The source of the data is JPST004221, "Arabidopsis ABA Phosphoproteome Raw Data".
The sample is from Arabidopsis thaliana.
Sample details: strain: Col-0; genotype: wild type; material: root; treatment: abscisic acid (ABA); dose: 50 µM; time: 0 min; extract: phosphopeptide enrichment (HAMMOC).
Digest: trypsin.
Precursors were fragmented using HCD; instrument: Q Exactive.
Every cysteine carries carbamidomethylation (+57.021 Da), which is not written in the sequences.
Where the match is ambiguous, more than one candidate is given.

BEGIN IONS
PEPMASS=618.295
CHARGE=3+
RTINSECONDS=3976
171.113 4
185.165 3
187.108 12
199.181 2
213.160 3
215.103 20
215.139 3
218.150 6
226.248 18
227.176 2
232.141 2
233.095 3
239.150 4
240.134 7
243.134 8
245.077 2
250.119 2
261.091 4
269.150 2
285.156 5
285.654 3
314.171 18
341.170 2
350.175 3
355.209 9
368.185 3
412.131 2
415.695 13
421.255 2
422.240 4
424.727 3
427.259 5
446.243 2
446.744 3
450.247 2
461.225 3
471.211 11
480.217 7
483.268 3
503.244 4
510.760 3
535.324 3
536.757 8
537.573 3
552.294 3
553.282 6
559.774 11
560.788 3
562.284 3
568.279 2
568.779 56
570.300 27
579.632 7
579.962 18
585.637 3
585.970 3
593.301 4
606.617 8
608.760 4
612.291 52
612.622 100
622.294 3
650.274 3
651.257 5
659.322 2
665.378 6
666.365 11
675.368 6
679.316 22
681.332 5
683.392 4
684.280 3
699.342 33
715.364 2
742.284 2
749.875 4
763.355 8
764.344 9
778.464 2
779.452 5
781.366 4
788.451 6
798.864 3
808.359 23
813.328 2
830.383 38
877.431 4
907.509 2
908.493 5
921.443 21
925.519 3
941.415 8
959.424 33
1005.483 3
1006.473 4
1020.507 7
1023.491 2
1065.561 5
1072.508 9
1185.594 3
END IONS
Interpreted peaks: 218.150 [y2], 355.209 [y3], 483.268 [y4], 570.300 [y5], 285.654 [y5++], 699.342 [y6], 350.175 [y6++], 830.383 [y7], 415.695 [y7++], 959.424 [y8], 480.217 [y8++], 1072.508 [y9], 536.757 [y9++], 1185.594 [y10], 593.301 [y10++], 715.364 [y12++], 798.864 [y13++], 781.366 [b6], 1023.491 [b8], 552.294 [y5-H2O], 681.332 [y6-H2O], 341.170 [y6-H2O++], 941.415 [y8-H2O], 471.211 [y8-H2O++], 749.875 [y13-H3PO4++], 239.150 [b2-H2O], 240.134 [b2-NH3], 650.274 [b5-H2O], 651.257 [b5-NH3], 683.392 [b6-H3PO4], 763.355 [b6-H2O], 764.344 [b6-NH3], 877.431 [b7-NH3], 925.519 [b8-H3PO4], 1005.483 [b8-H2O], 1006.473 [b8-NH3], 503.244 [b8-H2O++], 585.637 [prec-H3PO4+++], 612.291 [prec-H2O+++], 612.622 [prec-NH3+++], 199.181 [int LL-CO], 215.139 [int LE-CO], 227.176 [int LL], 233.095 [int EM-CO], 243.134 [int LE], 261.091 [int EM], 412.131 [int S(+79.97)LM], 585.970 [prec-H3PO4+++ 13C]
Likeliest peptide: QKS(+79.97)LMLLEMESQHAK (confident, 99%)
PTMs: phosphorylation on S3
Formula: C75H130N21O27PS2
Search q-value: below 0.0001
Precursor neutral mass: 1851.863 Da
Likely co-fragmented peptide: DVVLEGGDAFGR (2+, m/z 617.81): 215.103 [b2], 232.141 [y2], 314.171 [b3], 427.259 [b4], 450.247 [y4], 622.294 [y6], 679.316 [y7], 808.359 [y8], 921.443 [y9], 1020.507 [y10]